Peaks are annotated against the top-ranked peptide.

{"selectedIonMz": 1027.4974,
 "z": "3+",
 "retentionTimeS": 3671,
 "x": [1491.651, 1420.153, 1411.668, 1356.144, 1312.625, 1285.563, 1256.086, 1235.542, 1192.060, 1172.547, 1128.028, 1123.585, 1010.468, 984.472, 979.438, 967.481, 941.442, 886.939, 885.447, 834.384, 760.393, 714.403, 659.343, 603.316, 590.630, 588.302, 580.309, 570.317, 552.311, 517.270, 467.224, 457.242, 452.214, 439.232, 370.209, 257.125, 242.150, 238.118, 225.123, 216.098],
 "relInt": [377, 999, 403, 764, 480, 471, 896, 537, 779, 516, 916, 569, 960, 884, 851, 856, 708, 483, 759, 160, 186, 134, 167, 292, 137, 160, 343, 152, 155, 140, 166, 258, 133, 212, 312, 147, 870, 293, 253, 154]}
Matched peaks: 216.098 int(QS) | 225.123 b2-NH3 | 242.150 b2 | 257.125 int(QQ) | 370.209 b3 | 439.232 b4-H2O | 457.242 b4 | 552.311 b5-H2O | 886.939 y14++ | 967.481 y7 | 1128.028 y19++ | 1192.060 y20++ | 1256.086 y21++ | 1312.625 y22++ | 1356.144 y23++ | 1411.668 y24-NH3++ | 1420.153 y24++
Proposed sequence: LQQSLQQGNHSSGSNRLYDLYWQAMR 90%
Formula: C132H202N42O42S
Calculated mass: 3079.4682 Da
Error: +0.7 ppm
Bond coverage: 8 of 25
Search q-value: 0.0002
Protein match: Myb-binding protein 1A (Mybbp1a, Q7TPV4)
Residues: 1116-1141
Precursor neutral mass: 3079.470 Da
Order not shown by the fragments: L1-Q2, G8-S12, G13-D19, L20-R26

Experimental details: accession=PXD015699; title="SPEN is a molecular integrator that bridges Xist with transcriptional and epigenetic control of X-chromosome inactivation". The origin of the sample is Mus musculus. Sample conditions: material: nuclear extract; extract: GFP-trap immunoprecipitate. Proteins were digested with trypsin. Instrument used: Q Exactive HF-X. Fragmentation used: HCD.